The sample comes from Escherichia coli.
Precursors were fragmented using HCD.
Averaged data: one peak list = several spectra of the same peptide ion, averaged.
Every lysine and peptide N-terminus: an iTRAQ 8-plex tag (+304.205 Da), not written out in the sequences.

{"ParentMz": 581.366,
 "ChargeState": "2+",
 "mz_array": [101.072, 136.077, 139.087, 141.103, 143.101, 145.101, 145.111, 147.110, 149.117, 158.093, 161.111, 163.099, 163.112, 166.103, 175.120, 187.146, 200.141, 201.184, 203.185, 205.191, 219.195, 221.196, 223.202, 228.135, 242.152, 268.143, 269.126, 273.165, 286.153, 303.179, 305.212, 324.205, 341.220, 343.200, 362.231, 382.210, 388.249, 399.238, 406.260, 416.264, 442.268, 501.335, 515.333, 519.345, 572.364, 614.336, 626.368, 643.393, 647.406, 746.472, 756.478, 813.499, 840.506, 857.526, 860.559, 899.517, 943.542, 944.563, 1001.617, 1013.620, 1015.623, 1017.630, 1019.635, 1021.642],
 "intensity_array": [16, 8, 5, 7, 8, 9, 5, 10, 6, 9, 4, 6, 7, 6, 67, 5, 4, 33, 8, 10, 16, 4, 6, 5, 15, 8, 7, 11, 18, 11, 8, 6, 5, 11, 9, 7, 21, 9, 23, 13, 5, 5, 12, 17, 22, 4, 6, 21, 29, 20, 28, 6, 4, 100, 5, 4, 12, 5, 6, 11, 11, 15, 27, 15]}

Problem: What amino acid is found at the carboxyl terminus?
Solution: R (arginine).

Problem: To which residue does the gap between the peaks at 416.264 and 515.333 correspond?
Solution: The gap comes to 99.069. The residue that fits is valine (V), residue mass 99.068.

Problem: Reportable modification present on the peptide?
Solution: No modification to report.

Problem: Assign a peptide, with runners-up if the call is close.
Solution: TIQVLQR
Probability: 0.99
Lower-ranked matches: n/a

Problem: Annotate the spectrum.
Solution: 101.07 = Imm-Q; 158.09 = y1-NH3; 175.12 = y1; 286.15 = y2-NH3; 303.18 = y2; 305.21 = intact tag; 341.22 = internal-IQV; 399.24 = y3-NH3; 406.26 = b1; 416.26 = y3; 501.34 = b2-H2O; 515.33 = y4; 519.35 = b2; 572.36 = p-H2O²⁺; 626.37 = y5-NH3; 643.39 = y5; 647.41 = b3; 746.47 = b4; 756.48 = y6